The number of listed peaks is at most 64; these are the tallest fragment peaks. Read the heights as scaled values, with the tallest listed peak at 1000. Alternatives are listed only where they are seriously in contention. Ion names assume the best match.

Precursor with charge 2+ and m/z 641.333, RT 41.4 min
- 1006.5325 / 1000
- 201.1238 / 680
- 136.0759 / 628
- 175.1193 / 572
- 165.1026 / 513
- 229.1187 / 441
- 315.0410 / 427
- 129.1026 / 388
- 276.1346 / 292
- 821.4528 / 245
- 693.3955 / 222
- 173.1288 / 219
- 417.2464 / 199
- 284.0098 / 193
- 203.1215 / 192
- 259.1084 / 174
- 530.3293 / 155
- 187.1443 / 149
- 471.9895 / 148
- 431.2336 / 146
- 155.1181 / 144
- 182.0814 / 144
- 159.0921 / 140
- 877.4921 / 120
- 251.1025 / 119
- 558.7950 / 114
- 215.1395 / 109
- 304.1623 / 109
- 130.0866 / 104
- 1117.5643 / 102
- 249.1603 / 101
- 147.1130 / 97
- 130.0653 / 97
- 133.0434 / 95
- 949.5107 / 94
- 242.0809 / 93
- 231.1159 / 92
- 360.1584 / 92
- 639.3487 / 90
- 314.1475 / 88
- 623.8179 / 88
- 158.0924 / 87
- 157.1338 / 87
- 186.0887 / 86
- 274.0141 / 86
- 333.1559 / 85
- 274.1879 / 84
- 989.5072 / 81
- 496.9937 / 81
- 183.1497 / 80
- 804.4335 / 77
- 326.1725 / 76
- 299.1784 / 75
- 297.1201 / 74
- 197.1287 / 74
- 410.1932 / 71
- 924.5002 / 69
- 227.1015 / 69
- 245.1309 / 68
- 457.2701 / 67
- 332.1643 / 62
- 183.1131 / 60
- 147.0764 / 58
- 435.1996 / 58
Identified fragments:
175.1193 → y1 +R
304.1623 → y2 +E
417.2464 → y3 +L
530.3293 → y4 +I
693.3955 → y5 +Y
821.4528 → y6 +Q
949.5107 → y7 +Q
1006.5325 → y8 +G
276.1346 → b2 +FQ
333.1559 → b3 +G
158.0924 → y1-NH3
804.4335 → y6-NH3
989.5072 → y8-NH3
1117.5643 → y9-NH3
558.7950 → y9-H2O 2+
259.1084 → b2-NH3
314.1475 → int. QGQ
136.0759 → imm. Y
Best candidate: FQGQQYILER (confidence 99%)
Chemical formula: C58H88N16O17 | Theoretical neutral mass: 1280.6513 Da | Bonds covered: 8 of 9 | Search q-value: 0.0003 | Source protein: Beta-crystallin A4 (CRYBA4, P53673) | Protein positions: 62-71 | Organism: Homo sapiens | Cleavage: one end was not made by the enzyme | Order not fixed by the main ion series: F1-Q2

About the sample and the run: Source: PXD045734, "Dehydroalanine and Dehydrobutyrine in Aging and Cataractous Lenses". Source organism: Homo sapiens. Sample conditions: material: lens fiber cells; extract: urea-insoluble fraction; lens region: inner nucleus. For digestion, trypsin was used. MS2 spectra: HCD, acquired on Q Exactive.